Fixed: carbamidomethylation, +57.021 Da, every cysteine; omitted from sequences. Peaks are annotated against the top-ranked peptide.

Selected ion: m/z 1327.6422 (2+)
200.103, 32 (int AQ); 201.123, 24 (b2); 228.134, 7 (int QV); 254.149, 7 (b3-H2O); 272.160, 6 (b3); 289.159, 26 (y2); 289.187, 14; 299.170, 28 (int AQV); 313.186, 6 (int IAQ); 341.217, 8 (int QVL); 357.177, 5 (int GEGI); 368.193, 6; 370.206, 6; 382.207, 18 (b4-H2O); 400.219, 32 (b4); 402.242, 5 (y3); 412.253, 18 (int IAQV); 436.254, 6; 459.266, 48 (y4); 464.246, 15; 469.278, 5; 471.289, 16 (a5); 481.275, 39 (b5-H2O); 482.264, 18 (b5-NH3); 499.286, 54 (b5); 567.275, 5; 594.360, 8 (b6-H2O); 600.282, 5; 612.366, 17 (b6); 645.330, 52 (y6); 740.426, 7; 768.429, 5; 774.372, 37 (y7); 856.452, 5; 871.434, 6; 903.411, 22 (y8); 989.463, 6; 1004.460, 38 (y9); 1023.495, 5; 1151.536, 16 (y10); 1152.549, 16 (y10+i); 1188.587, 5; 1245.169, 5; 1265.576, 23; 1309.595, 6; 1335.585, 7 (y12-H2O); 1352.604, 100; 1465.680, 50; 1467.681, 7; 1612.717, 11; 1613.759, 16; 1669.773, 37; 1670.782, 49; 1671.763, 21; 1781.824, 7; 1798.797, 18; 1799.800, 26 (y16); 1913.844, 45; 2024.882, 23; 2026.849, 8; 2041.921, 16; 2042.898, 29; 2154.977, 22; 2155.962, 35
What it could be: {"SIAQVLKDEGFISDFTEEGEGINR": 0.90}
PTMs: none | Precursor mass error: -6.5 ppm | Intensity explained: 50% | Bond coverage: 14 of 23 | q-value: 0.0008 | Precursor neutral mass: 2653.270 Da

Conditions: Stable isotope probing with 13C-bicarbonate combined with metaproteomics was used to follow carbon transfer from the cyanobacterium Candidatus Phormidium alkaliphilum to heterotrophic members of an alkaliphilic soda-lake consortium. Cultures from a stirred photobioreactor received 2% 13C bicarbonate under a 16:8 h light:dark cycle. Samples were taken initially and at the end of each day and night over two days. Recorded for this sample: organism: cyanobacterial consortium (Candidatus Phormidium alkaliphilum with heterotrophic bacteria); material: cell pellet; treatment: 13C-bicarbonate (2% 13C); setting: stirred photobioreactor, 16:8 h light:dark. The protease here was trypsin. How were the spectra acquired? On Q Exactive, using HCD.